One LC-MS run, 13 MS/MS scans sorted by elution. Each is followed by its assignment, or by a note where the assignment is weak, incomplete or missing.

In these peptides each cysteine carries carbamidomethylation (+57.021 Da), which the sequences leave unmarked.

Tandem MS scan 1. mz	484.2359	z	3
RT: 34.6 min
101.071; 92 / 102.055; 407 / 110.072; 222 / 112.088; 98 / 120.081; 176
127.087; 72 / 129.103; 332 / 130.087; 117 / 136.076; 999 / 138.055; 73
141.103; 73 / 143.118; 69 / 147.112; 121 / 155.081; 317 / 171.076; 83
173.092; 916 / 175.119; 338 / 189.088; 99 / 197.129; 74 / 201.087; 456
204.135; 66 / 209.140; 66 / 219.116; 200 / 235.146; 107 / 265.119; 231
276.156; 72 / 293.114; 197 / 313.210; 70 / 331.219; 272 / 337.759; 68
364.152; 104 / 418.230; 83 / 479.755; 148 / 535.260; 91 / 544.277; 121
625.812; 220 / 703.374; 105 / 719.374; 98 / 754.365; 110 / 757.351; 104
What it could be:
1) AEYEALAEQN[+0.9840]RR (70%)
Ions assigned:
- 175.119: y1
- 331.219: y2
- 479.755: y8 2+
- 544.277: y9 2+
- 625.812: y10 2+
- 201.087: b2
- 364.152: b3
- 313.210: y2-H2O
- 757.351: y6-NH3
- 173.092: a2
- 265.119: internal-EY-CO
- 293.114: internal-EY
- 101.071: immonium Q
- 102.055: immonium E
- 112.088: immonium R-NH3
- 136.076: immonium Y

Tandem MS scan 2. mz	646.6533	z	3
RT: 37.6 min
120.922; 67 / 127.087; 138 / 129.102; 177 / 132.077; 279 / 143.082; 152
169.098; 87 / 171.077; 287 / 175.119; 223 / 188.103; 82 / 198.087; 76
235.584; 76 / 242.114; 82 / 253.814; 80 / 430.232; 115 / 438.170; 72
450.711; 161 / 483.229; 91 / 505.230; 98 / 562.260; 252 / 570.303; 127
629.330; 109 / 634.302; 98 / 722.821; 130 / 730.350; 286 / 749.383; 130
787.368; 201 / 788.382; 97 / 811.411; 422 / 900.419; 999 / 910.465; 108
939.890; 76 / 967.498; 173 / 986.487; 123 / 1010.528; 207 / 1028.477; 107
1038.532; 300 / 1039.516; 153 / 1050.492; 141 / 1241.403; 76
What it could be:
1) DGARGIP[+15.9949]GAVGAP[+15.9949]GPAGASGDR (40%)
Ions assigned:
- 175.119: y1
- 505.230: y5
- 562.260: y6
- 730.350: y8
- 787.368: y9
- 900.419: y10
- 450.711: y10 2+
- 1028.477: y12
- 570.303: b6
- 811.411: b9
- 910.465: b10
- 967.498: b11
- 1038.532: b12
- 143.082: internal-P[+15.9949]G-CO
- 169.098: internal-PA
- 171.077: internal-P[+15.9949]G
- 242.114: internal-P[+15.9949]GA

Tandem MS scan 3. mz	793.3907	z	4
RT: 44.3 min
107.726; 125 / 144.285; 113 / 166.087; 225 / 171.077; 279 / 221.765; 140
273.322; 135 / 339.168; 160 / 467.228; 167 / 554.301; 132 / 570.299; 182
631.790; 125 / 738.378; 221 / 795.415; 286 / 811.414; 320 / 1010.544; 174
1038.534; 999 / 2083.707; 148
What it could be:
1) DGARGIP[+15.9949]GAVGAP[+15.9949]GPAGASGDRGEAGAAGPSGPAGPR (35%)
Ions assigned:
- 554.301: y6
- 738.378: y8
- 795.415: y9
- 570.299: b6
- 811.414: b9
- 1038.534: b12
- 1010.544: a12
- 171.077: internal-P[+15.9949]G
- 339.168: internal-AP[+15.9949]GP
- 467.228: internal-P[+15.9949]GPAGA

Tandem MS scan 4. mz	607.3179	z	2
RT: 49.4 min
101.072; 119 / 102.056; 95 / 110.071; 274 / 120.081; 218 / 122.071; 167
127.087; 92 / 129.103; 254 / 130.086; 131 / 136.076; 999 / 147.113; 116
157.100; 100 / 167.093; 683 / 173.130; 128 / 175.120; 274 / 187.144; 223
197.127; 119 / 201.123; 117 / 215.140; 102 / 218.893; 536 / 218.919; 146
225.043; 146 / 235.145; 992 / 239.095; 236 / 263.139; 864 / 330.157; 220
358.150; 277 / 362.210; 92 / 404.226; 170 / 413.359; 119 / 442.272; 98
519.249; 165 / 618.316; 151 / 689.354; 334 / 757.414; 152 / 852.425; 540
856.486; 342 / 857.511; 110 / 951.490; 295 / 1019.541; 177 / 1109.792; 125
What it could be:
1) VYVYAVN[+0.9840]QTR (98%)
Modified residues: deamidation on N7 | Formula: C55H84N14O17 | Precursor error: +6.1 ppm | Backbone bonds with an ion: 7 of 9 | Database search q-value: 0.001 | Protein: Integrin alpha-1 (Itga1, Q3V3R4)
Ions assigned:
- 175.120: y1
- 404.226: y3
- 519.249: y4
- 618.316: y5
- 689.354: y6
- 852.425: y7
- 951.490: y8
- 263.139: b2
- 362.210: b3
- 235.145: a2
- 101.072: immonium Q
- 136.076: immonium Y

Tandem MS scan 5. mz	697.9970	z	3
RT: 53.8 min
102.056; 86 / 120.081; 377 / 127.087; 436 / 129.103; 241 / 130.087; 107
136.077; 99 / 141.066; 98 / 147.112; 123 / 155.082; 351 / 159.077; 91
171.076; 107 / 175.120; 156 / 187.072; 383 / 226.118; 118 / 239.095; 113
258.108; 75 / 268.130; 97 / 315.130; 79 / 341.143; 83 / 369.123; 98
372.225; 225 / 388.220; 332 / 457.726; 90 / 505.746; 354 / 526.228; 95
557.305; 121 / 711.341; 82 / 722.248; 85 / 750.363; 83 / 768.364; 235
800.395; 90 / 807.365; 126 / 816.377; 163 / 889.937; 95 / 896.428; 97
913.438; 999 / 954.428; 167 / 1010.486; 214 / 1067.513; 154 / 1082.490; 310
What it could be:
1) GEAGPP[+15.9949]GPAGFAGPP[+15.9949]GADGQPGAK (35%)
Ions assigned:
- 147.112: y1
- 372.225: y4
- 557.305: y6
- 800.395: y9
- 913.438: y10
- 1010.486: y11
- 505.746: y11 2+
- 1067.513: y12
- 187.072: b2
- 258.108: b3
- 315.130: b4
- 807.365: b10
- 954.428: b11
- 1082.490: b13
- 129.103: y1-H2O
- 130.087: y1-NH3
- 159.077: a2
- 127.087: internal-GP-CO
- 155.082: internal-GP
- 171.076: internal-P[+15.9949]G
- 226.118: internal-QP
- 268.130: internal-GPP[+15.9949]
- 102.056: immonium E
- 120.081: immonium F

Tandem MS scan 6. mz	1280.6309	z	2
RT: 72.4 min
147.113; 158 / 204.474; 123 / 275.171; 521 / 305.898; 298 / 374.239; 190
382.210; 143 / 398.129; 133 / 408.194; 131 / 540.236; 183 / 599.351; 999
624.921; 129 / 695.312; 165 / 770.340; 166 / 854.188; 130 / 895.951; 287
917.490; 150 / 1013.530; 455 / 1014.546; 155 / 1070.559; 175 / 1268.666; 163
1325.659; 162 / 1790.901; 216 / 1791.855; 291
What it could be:
1) GNDGAVGAAGPP[+15.9949]GPTGPTGPP[+15.9949]GFPGAVGAK (35%)
Ions assigned:
- 147.113: y1
- 275.171: y3
- 374.239: y4
- 599.351: y7
- 1013.530: y11
- 1070.559: y12
- 1268.666: y14
- 1325.659: y15
- 1790.901: y20
- 895.951: y20 2+
- 770.340: b10
- 398.129: b5-NH3
- 695.312: b9-H2O
- 382.210: internal-PGAVG

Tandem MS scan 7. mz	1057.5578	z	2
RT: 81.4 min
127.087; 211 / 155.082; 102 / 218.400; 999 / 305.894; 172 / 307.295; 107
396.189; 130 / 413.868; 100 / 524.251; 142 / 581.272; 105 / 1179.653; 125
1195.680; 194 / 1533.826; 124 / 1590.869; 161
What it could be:
1) GPP[+15.9949]GAQGPPGSP[+15.9949]GPLGIAGLTGAR (35%)
Ions assigned:
- 1195.680: y13
- 1533.826: y17
- 1590.869: y18
- 155.082: b2
- 396.189: b5
- 524.251: b6
- 581.272: b7
- 127.087: a2

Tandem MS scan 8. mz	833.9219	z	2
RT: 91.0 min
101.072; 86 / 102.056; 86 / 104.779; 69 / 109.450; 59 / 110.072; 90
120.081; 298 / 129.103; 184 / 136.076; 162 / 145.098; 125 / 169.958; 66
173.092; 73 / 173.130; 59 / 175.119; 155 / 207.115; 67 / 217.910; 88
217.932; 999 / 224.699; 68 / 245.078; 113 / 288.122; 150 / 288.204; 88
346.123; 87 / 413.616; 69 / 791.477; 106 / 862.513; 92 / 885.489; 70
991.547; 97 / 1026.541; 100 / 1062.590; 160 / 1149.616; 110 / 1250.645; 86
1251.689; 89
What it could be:
1) TAN[+0.9840]ETSAEAYNLLLR (90%)
Modified residues: deamidation on N3 | Formula: C71H115N19O27 | Precursor error: +5.0 ppm | Backbone bonds with an ion: 9 of 14 | Protein: Laminin subunit gamma-1 (Lamc1, P02468)
Ions assigned:
- 175.119: y1
- 288.204: y2
- 791.477: y6
- 862.513: y7
- 991.547: y8
- 1062.590: y9
- 1149.616: y10
- 173.092: b2
- 288.122: b3
- 145.098: a2
- 346.123: internal-N[+0.9840]ET
- 102.056: immonium E
- 136.076: immonium Y

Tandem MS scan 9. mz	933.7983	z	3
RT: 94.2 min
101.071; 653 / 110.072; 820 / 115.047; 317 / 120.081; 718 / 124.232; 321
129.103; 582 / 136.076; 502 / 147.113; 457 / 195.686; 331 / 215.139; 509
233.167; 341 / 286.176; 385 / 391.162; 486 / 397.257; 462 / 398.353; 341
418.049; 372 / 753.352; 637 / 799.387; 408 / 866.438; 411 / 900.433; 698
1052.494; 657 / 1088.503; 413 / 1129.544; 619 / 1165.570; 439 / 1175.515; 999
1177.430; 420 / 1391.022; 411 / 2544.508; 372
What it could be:
1) GDTHTQILEGLQFN[+0.9840]LTQTSEADIHK selected as M+2 (55%)
2) GDTHTQILEGLQFNLTQTSEADIHK selected as M+3 (20%)
3) GDTHTQILEGLQ[+0.9840]FNLTQTSEADIHK selected as M+2 (10%)
The extra dalton could be deamidation or an isotope peak.
Ions assigned, taking the likeliest candidate:
- 147.113: y1
- 397.257: y3
- 799.387: y7
- 900.433: y8
- 1129.544: y10
- 753.352: b7
- 866.438: b8
- 1052.494: b10
- 1165.570: b11
- 129.103: y1-H2O
- 215.139: internal-LT
- 391.162: internal-QFN[+0.9840]
- 101.071: immonium Q
- 110.072: immonium H
- 120.081: immonium F

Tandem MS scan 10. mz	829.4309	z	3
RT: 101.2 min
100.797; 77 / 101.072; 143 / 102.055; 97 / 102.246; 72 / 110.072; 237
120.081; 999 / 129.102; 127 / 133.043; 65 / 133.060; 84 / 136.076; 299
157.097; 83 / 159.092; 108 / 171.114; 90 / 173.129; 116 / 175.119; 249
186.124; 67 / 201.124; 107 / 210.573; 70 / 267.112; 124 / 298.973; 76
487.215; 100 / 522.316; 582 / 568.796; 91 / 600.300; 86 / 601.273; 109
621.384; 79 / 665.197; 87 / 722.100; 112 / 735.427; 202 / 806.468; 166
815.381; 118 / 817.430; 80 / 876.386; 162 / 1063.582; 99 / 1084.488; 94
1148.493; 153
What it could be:
1) LGLSFNSITVM[+15.9949]EN[+0.9840]GSLANVPHLR (65%)
2) LGLSFN[+0.9840]SITVM[+15.9949]ENGSLANVPHLR (20%)
Protein: Decorin (Dcn, P28654)
Ions assigned, taking the likeliest candidate:
- 175.119: y1
- 522.316: y4
- 621.384: y5
- 735.427: y6
- 806.468: y7
- 171.114: b2
- 173.129: internal-LS-CO
- 201.124: internal-LS
- 102.055: immonium E
- 110.072: immonium H
- 120.081: immonium F

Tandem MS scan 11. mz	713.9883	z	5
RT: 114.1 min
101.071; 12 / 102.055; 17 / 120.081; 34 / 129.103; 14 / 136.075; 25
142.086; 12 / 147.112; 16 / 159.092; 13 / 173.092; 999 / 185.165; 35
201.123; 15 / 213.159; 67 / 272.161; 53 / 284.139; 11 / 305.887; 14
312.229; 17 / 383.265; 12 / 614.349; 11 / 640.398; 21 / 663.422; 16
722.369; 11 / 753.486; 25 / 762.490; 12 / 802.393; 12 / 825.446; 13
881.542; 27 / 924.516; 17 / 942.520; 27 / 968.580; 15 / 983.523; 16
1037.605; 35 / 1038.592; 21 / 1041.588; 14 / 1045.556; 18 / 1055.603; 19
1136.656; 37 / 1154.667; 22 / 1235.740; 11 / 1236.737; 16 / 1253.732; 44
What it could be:
1) VSHLILVEPWGFPERPDLADQERPIPVWIR selected as M+1 (30%)
Ions assigned:
- 1045.556: y17 2+
- 663.422: b6
- 762.490: b7
- 101.071: immonium Q
- 102.055: immonium E
- 120.081: immonium F
- 159.092: immonium W

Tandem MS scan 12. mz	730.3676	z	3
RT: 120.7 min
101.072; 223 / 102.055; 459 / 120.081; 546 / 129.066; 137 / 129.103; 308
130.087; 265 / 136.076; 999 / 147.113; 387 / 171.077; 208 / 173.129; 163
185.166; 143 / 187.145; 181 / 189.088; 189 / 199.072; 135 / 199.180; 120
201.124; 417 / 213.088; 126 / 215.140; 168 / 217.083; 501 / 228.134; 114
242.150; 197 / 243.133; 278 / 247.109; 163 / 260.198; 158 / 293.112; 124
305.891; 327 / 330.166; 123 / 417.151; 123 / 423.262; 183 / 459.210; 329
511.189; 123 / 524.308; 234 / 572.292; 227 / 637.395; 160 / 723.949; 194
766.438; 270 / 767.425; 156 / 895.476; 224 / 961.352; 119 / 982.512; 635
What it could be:
1) TDLEIQYETLSEELTYLK selected as M+1 (90%)
2) TDLEIQ[+0.9840]YETLSEELTYLK (10%)
The extra dalton could be deamidation or an isotope peak.
Modified residues: none | Formula: C98H154N20O36 | Backbone bonds with an ion: 12 of 17 | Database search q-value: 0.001 | Protein: Keratin, type I cytoskeletal 25 (Krt25, Q8VCW2)
Ions assigned, taking the likeliest candidate:
- 147.113: y1
- 260.198: y2
- 423.262: y3
- 524.308: y4
- 637.395: y5
- 766.438: y6
- 895.476: y7
- 982.512: y8
- 217.083: b2
- 330.166: b3
- 459.210: b4
- 572.292: b5
- 129.103: y1-H2O
- 130.087: y1-NH3
- 199.072: b2-H2O
- 189.088: a2
- 173.129: internal-LS-CO
- 187.145: internal-TL-CO
- 201.124: internal-LS
- 215.140: internal-TL
- 242.150: internal-IQ
- 243.133: internal-LE
- 293.112: internal-YE
- 101.072: immonium Q
- 102.055: immonium E
- 136.076: immonium Y

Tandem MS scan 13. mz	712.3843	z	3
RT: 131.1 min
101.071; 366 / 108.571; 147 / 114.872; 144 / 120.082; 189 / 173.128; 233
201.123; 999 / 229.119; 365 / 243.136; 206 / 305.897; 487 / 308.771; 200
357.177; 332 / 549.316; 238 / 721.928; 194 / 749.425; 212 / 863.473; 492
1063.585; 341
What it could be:
1) DIQLDLEMITVNTVINFR selected as M+1 (90%)
Modified residues: none | Formula: C94H156N24O30S | Backbone bonds with an ion: 6 of 17 | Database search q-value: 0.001 | Protein: Fibulin-5 (Fbln5, Q9WVH9)
Ions assigned:
- 549.316: y4
- 749.425: y6
- 863.473: y7
- 1063.585: y9
- 229.119: b2
- 357.177: b3
- 201.123: a2
- 243.136: internal-LE
- 101.071: immonium Q
- 120.082: immonium F

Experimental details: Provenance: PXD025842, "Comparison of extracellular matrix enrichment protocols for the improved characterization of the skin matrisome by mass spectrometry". Species of origin: Mus musculus. Experimental condition: material: back skin; extract: enzymatic decellularization (phospholipase A2). The sample was digested using trypsin. Recorded on Q Exactive HF.